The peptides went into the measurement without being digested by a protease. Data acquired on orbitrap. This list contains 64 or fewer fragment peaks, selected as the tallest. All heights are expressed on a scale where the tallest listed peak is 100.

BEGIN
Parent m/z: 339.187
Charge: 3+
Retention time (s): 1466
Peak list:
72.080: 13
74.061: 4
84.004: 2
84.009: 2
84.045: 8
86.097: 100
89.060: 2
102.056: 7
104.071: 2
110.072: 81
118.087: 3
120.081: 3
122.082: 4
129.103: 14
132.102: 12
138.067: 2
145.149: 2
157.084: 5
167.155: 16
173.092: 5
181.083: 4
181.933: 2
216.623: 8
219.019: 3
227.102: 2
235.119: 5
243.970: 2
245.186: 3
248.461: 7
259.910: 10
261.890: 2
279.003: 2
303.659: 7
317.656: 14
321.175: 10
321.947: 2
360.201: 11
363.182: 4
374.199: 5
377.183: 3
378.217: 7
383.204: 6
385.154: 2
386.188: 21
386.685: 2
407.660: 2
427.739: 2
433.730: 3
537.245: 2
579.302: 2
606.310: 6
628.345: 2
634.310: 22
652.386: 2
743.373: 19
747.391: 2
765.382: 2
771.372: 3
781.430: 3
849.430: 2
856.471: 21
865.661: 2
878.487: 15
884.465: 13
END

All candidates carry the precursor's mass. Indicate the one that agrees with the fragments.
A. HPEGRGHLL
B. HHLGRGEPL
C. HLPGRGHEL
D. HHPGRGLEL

Chosen: A (HPEGRGHLL).

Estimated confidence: secure, 99%
Fragment ions:
Imm-E-H2O	84.045
Imm-L/I	86.097
Imm-E	102.056
Imm-H	110.072
y1	132.102
PE internal	227.102
b2	235.119
y2	245.186
b6++	317.656
b7-H2O++	377.183
b7++	386.188
b8-H2O++	433.730
a6	606.310
b6	634.310
y6	652.386
a7	743.373
b7	771.372
y7	781.430
y8	878.487
b8	884.465